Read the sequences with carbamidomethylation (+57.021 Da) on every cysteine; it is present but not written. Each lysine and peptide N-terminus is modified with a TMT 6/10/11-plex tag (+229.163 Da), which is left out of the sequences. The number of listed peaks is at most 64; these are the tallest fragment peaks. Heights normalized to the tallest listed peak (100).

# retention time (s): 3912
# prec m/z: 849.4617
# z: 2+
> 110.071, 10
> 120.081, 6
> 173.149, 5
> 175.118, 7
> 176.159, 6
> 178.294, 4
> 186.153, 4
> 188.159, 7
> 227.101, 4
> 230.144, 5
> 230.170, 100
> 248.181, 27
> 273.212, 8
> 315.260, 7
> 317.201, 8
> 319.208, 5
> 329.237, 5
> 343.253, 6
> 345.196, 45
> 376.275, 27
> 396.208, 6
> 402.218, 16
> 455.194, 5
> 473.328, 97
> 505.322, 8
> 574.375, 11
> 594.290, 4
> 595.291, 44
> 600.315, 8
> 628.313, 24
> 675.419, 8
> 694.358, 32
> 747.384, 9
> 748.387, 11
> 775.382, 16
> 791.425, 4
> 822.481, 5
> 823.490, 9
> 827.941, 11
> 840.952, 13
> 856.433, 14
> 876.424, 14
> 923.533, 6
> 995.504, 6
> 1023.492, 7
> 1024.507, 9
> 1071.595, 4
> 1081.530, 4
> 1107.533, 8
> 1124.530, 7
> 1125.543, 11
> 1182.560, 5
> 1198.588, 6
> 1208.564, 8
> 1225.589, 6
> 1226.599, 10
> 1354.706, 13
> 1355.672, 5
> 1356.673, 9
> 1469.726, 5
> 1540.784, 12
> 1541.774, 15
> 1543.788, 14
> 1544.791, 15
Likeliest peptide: DGPEFTFTTPK
Confidence: confident
Formula: C73[13C]8H122N14[15N]2O23; Monoisotopic mass: 1696.9078 Da; Precursor error: +0.6 ppm; Bond coverage: 9 of 10; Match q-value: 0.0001; Observed mass: 1696.909 Da; Order not shown by the fragments: P3-E4
Annotation: whole tag = 230.170, y(2) = 473.328, b(1) = 345.196, y(1) = 376.275, b(4) = 628.313, b(5) = 775.382, b(2) = 402.218, b(6) = 876.424, precursor-NH3(2+) = 840.952, y(3) = 574.375, a(5) = 747.384, y(4) = 675.419, a(4) = 600.315, a(1) = 317.201, b(7) = 1023.492, b(8) = 1124.530, y(6) = 923.533, a(7) = 995.504, b(9) = 1225.589, imm. F = 120.081, y(5) = 822.481

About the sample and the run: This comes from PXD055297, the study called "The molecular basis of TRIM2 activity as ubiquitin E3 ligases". Species in the dataset: Homo sapiens and Mus musculus. The sample: method: TMT isobaric labelling, high pH reversed-phase fractionation, nanoLC-MS/MS DDA; fraction: fraction 11. Proteolysis was carried out with trypsin. The fragments were produced by HCD.